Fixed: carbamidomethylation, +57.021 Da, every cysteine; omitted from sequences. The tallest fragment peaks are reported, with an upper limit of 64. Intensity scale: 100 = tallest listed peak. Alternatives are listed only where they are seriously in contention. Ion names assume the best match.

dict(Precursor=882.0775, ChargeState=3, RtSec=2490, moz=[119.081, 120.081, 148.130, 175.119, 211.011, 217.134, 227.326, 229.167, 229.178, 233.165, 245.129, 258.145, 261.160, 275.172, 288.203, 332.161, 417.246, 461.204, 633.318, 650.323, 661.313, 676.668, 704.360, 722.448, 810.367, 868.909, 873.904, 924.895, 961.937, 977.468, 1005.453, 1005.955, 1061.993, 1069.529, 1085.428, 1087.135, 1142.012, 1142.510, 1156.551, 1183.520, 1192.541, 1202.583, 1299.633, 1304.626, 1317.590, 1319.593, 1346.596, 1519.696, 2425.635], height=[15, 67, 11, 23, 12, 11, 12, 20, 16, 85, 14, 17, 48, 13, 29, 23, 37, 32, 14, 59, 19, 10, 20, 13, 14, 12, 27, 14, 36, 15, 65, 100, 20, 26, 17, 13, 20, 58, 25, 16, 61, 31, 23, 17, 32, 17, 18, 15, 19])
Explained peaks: y1 +R at 175.12, y2 +L at 288.20, y3 +E at 417.25, y5 +TD at 633.32, y6 +A at 704.36, y8 +CI at 977.47, y10 +PQ at 1202.58, y11 +P at 1299.63, y11 2+ at 650.32, y16 2+ at 961.94, y17 2+ +S at 1005.45, y18 2+ +I at 1061.99, y19 2+ +C at 1142.01, y20 2+ +T at 1192.54, b2 +FI at 261.16, y20-H2O 2+ at 1183.52, a2 at 233.17, internal-ISG at 258.15, immonium F at 120.08, y17 2+ iso1 at 1005.96
Plausible peptides:
1. FITCISGEWTQPPQCIATDELR with a sodium ion in place of a proton (+21.982 Da); the site is not settled, probability 0.90

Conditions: enzyme=trypsin. Spectra were acquired on Q Exactive.